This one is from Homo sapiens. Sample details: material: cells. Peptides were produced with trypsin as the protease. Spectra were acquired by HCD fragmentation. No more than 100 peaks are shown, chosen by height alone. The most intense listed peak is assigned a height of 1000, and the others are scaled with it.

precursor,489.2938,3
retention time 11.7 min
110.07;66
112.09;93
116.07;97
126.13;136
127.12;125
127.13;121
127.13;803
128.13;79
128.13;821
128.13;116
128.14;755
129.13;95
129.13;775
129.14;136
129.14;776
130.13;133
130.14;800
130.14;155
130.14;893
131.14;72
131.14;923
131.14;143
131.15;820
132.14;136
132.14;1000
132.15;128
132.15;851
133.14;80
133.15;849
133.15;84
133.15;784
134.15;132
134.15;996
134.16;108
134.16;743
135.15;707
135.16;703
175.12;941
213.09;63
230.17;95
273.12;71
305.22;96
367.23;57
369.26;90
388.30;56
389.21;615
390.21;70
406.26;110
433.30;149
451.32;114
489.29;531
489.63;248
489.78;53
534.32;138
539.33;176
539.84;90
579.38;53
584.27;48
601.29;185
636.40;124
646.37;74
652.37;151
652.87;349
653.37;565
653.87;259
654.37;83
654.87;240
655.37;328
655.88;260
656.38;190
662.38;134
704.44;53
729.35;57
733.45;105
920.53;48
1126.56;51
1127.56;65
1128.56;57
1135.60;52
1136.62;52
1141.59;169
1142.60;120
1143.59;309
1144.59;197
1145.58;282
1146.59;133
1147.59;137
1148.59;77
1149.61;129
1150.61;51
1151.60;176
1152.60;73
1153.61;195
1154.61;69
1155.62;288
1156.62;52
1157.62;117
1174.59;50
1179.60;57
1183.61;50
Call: (+304.21)-K(+304.21)QPDVDR
Estimated probability: 99%
Calculated mass: 1464.8546 Da; Matched intensity: 74%; Backbone bonds with an ion: 4 of 6; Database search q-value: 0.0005; Taxon: Homo sapiens; Observed mass: 1464.860 Da; Residues whose order the peaks leave open: P3-D4, V5-D6
Annotation: 175.12 y1, 389.21 y3, 601.29 y5, 729.35 y6, 369.26 b1^2+, 433.30 b2^2+, 539.33 b4^2+, 646.37 b6^2+, 273.12 y2-NH3, 584.27 y5-NH3, 489.29 parent^3+, 112.09 Imm-R-NH3, 305.22 tag ion, 126.13 tag reporter, 127.12 tag reporter, 127.13 tag reporter, 127.13 tag reporter, 128.13 tag reporter, 128.13 tag reporter, 128.13 tag reporter, 128.14 tag reporter, 129.13 tag reporter, 129.13 tag reporter, 129.14 tag reporter, 129.14 tag reporter, 130.13 tag reporter, 130.14 tag reporter, 130.14 tag reporter, 130.14 tag reporter, 131.14 tag reporter, 131.14 tag reporter, 131.14 tag reporter, 131.15 tag reporter, 132.14 tag reporter, 132.14 tag reporter, 132.15 tag reporter, 132.15 tag reporter, 133.14 tag reporter, 133.15 tag reporter, 133.15 tag reporter, 133.15 tag reporter, 134.15 tag reporter, 134.15 tag reporter, 134.16 tag reporter, 134.16 tag reporter, 135.15 tag reporter, 135.16 tag reporter, 390.21 y3 isotope, 489.63 parent^3+ isotope, 539.84 b4^2+ isotope